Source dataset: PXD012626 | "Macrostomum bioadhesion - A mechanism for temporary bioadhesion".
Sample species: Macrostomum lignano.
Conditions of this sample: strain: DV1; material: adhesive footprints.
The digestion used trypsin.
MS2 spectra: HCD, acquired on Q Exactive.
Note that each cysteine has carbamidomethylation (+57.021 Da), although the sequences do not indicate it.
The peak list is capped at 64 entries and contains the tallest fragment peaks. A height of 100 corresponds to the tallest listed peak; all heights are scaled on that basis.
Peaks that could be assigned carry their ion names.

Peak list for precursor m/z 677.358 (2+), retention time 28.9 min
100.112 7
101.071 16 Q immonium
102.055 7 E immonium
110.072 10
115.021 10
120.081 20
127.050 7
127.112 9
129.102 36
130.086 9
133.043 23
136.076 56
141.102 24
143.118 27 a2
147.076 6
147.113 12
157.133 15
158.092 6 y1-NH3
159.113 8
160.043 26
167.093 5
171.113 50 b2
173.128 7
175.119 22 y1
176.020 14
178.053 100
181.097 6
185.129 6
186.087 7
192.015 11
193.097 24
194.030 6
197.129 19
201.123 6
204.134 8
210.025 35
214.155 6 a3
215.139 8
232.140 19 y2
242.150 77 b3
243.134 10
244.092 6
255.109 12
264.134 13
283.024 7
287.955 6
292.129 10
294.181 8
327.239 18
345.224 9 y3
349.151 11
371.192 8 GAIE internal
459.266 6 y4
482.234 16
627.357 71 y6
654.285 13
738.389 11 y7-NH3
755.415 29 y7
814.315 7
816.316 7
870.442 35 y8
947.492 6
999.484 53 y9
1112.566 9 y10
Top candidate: LGAIEDQPANIGR
Chance of being right: 99%
Calculated monoisotopic mass: 1352.7048 Da; Cleavages seen: 10 of 12; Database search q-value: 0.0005